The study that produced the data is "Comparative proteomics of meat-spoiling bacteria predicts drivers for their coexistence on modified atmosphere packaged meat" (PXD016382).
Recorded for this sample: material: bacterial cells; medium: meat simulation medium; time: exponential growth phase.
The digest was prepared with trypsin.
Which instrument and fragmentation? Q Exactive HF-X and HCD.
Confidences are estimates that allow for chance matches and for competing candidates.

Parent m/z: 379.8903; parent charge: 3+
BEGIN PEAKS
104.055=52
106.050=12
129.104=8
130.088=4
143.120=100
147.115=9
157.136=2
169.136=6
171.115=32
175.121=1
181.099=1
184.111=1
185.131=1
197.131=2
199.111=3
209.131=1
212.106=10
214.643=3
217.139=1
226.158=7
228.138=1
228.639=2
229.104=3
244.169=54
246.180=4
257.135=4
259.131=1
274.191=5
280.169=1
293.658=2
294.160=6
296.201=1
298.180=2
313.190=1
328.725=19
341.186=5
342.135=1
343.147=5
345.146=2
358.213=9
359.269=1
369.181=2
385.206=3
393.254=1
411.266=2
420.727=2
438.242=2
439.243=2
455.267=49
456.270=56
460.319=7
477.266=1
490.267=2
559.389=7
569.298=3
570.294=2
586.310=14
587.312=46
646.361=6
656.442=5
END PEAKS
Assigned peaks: 175.121: y1 +R, 214.643: y3^2 +PR, 385.206: y6^2 +PED, 420.727: y7^2 +A, 477.266: y8^2 +I, 185.131: b2 +LA, 157.136: a2
Plausible peptides: {"LAIAPEDPRR": 0.90}
PTMs: none
Elemental formula: C49H84N16O15
Calculated monoisotopic mass: 1136.6302 Da
Precursor mass error: +16.6 ppm
Share of listed intensity explained: 2%
Bond coverage: 5 of 9
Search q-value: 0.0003
Species: Leuconostoc gelidum
Neutral mass: 1136.649 Da
Order not shown by the fragments: L1-A2, P5-D7, P8-R9